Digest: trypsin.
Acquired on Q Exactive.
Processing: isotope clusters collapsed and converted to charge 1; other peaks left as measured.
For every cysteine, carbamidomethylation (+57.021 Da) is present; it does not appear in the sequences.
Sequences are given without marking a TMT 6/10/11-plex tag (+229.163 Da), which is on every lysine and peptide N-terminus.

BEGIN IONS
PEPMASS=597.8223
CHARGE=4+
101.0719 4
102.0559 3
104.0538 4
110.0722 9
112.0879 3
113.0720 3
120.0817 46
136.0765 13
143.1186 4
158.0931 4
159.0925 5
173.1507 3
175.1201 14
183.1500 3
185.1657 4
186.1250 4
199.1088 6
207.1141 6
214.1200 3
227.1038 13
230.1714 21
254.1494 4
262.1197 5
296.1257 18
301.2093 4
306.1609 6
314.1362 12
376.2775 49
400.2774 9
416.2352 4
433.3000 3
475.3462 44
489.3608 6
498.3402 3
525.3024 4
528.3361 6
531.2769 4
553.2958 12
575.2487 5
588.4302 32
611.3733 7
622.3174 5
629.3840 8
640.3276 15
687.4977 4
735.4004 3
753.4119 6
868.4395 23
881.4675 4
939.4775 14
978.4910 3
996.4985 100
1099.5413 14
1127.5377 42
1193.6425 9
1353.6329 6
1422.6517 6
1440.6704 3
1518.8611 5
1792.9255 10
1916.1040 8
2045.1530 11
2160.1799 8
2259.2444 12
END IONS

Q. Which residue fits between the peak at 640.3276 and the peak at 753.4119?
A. Spacing 113.0843 -> leucine or isoleucine (L/I), residue mass 113.0841.

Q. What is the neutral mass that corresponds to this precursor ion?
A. Neutral mass = 4 × (m/z − 1.00728) = 2387.260 Da.

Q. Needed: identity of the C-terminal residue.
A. Lysine (K).

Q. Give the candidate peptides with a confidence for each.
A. GEHSIDAGMPESFNVLVK
Certainty: 99%

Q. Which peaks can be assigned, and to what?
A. 376.2775 = y1, 475.3462 = y2, 588.4302 = y3, 687.4977 = y4, 416.2352 = b2, 553.2958 = b3, 640.3276 = b4, 753.4119 = b5, 868.4395 = b6, 939.4775 = b7, 996.4985 = b8, 1127.5377 = b9, 1353.6329 = b11, 1440.6704 = b12, 622.3174 = b4-18, 735.4004 = b5-18, 978.4910 = b8-18, 1422.6517 = b12-18, 525.3024 = a3, 1099.5413 = a9, 186.1250 = int(NV-28), 199.1088 = int(PE-28), 214.1200 = int(NV), 227.1038 = int(PE), 262.1197 = int(FN), 296.1257 = int(PES-18), 314.1362 = int(PES), 575.2487 = int(PESFN), 102.0559 = imm(E), 104.0538 = imm(M), 110.0722 = imm(H), 120.0817 = imm(F), 230.1714 = intact tag